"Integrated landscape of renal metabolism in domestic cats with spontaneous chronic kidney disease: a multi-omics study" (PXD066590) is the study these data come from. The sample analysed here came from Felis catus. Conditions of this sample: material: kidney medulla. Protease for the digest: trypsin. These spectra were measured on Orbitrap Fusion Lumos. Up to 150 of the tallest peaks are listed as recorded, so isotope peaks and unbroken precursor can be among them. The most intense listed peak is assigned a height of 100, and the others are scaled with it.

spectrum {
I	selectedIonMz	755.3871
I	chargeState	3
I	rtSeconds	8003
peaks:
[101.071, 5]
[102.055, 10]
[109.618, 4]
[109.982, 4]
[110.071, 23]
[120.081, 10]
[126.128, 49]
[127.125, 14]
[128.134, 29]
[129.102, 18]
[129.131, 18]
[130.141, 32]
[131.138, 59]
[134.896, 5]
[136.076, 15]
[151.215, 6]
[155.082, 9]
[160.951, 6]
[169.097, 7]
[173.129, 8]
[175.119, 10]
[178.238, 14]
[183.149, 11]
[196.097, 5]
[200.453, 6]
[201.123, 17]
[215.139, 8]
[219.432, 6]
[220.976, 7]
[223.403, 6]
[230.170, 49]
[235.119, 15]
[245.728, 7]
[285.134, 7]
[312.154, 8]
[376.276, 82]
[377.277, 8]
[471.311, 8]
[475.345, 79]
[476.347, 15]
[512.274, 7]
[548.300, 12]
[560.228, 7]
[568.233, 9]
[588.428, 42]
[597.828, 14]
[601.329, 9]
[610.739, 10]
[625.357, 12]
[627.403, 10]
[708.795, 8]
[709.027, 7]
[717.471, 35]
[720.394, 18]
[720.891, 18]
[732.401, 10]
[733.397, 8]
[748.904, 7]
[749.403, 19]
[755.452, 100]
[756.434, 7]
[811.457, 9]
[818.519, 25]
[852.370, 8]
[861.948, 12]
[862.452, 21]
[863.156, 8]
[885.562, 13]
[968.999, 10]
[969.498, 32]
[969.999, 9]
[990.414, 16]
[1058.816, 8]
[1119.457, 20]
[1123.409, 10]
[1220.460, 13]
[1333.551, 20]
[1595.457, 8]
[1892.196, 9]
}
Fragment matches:
  376.276 y1
  475.345 y2
  588.428 y3
  717.471 y4
  818.519 y5
  990.414 b8
  1119.457 b9
  560.228 b9(2+)
  1333.551 b11
  183.149 a2
  215.139 int. LT
  235.119 int. PH
  285.134 int. HF
  102.055 imm E
  110.071 imm H
  120.081 imm F
  136.076 imm Y
  230.170 intact tag
  126.128 tag reporter
  127.125 tag reporter
  128.134 tag reporter
  129.131 tag reporter
  130.141 tag reporter
  131.138 tag reporter
  377.277 y1 M+1
  476.347 y2 M+1
Call: IPHFGYC(+57.02)DEVDLTELVK(+229.16)
How sure: confident
Other candidates: none close
Modifications: carbamidomethylation on C7 and a TMT 6/10/11-plex tag on K17 | Formula: C100[13C]4H159N22[15N]O31S | Calculated mass: 2263.1398 Da | Mass error: -0.1 ppm | Share of listed intensity explained: 53% | Cleavages seen: 8 of 16 | Protein: Dihydrolipoamide acetyltransferase component of pyruvate dehydrogenase complex (DBT, A0ABI7YYP4) | Protein positions: 280-296 | Measured neutral mass: 2263.139 Da | Order not shown by the fragments: I1-D8, V10-D11